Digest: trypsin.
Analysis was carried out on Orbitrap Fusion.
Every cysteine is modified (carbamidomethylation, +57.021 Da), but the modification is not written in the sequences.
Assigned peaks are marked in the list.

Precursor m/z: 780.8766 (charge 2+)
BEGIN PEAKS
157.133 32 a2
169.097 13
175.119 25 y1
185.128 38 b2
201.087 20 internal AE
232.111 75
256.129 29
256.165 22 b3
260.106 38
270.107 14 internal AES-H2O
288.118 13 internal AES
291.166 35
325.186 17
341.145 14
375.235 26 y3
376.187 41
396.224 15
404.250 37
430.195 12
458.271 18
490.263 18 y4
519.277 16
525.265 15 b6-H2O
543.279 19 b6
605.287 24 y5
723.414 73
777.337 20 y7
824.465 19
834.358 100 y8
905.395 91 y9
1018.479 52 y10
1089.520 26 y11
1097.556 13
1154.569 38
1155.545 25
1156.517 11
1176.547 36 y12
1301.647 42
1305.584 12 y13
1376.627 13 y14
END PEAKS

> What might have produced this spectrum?
AIAESALAGGDDDISR, probability 0.99